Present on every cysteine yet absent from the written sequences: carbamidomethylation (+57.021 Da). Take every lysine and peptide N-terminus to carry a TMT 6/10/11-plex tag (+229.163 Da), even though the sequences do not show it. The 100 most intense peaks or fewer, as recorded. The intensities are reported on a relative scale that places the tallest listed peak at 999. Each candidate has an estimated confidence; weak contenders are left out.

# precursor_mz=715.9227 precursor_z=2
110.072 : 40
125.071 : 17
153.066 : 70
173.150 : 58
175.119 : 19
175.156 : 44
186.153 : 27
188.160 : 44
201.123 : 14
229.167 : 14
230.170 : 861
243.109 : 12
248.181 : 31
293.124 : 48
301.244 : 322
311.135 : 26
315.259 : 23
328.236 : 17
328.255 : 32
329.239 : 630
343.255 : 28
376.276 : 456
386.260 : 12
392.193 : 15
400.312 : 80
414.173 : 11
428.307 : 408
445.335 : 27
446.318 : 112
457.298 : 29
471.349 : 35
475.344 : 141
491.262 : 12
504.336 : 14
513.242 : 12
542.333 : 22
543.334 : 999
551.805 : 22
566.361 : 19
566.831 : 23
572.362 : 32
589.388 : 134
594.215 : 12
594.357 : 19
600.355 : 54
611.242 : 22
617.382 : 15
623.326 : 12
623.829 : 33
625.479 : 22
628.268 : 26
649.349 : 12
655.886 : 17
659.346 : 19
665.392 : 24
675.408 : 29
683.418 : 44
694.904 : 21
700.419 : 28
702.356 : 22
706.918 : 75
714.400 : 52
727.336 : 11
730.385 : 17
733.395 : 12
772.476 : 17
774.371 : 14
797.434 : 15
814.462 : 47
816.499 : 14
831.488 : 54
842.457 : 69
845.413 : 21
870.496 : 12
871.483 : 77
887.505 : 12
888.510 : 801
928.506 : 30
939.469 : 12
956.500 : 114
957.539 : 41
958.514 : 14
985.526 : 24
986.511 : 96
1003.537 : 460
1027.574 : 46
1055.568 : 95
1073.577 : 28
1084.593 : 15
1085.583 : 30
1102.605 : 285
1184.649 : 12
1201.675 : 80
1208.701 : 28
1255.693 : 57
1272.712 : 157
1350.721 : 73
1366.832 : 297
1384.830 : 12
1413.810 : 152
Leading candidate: VVN[Deamidated]GNQNVK
Reliability: 99%
Precursor error: +1.0 ppm; Cleavages seen: 7 of 8; Observed mass: 1429.831 Da; Residues the ladder does not order: N5-Q6
Fragment annotation:
- 230.170: whole tag
- 243.109: NQ internal
- 301.244: a1
- 329.239: b1
- 376.276: y1
- 400.312: a2
- 414.173: GNQN internal
- 428.307: b2
- 475.344: y2
- 543.334: b3
- 551.805: y8(2+)
- 572.362: y3-NH3
- 589.388: y3
- 600.355: b4
- 700.419: y4-NH3
- 706.918: prec-H2O(2+)
- 814.462: y5-NH3
- 831.488: y5
- 842.457: b6
- 871.483: y6-NH3
- 888.510: y6
- 928.506: a7
- 939.469: b7-NH3
- 956.500: b7
- 986.511: y7-NH3
- 1003.537: y7
- 1027.574: a8
- 1055.568: b8
- 1085.583: y8-NH3
- 1102.605: y8

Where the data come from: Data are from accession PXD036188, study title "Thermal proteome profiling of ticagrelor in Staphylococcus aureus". Origin (species): Staphylococcus aureus. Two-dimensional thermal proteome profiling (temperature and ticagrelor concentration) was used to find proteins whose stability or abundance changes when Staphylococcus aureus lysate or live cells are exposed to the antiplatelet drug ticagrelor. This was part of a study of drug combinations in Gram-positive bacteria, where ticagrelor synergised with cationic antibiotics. The sample: tmt mix: ticagrelor doses and temperatures (2D thermal proteome profiling). Proteins were digested with trypsin. Data were collected on Q Exactive.